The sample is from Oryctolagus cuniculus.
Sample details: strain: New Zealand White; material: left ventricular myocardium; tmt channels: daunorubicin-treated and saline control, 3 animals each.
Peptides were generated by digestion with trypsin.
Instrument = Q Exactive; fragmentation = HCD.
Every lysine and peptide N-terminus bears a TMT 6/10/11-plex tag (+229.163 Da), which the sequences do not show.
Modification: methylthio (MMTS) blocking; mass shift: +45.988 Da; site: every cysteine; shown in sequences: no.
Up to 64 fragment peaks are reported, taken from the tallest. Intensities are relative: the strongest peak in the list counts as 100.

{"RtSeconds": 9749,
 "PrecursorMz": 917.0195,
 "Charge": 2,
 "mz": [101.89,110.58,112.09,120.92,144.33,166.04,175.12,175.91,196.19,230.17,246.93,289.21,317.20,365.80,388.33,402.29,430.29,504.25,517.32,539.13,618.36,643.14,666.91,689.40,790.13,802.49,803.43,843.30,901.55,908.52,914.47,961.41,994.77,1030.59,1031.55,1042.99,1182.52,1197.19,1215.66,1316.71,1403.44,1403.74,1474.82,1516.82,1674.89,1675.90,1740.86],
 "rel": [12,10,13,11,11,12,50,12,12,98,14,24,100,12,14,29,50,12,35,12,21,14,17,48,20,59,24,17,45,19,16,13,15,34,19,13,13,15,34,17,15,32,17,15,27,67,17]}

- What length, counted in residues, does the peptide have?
  Length: 16 residues.

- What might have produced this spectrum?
  1) SISTALVEQGGVVTSR - firm

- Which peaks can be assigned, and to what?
  - 175.12: y1
- 803.43: y8
- 1031.55: y10
- 1316.71: y13
- 1403.74: y14
- 1516.82: y15
- 317.20: b1
- 430.29: b2
- 517.32: b3
- 618.36: b4
- 689.40: b5
- 802.49: b6
- 901.55: b7
- 1030.59: b8
- 1215.66: b10
- 914.47: y9-18
- 289.21: a1
- 402.29: a2
- 908.52: precursor-17^2
- 112.09: imm. R-17
- 230.17: intact tag

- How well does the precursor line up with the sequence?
  That is an error of +2.1 ppm, since the calculated m/z is 917.0176.

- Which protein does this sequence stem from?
  Very long-chain specific acyl-CoA dehydrogenase, mitochondrial (ACADVL, G1TLK9), residues 635 to 650.

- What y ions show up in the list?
  y1, y8, y10, y13, y14 and y15.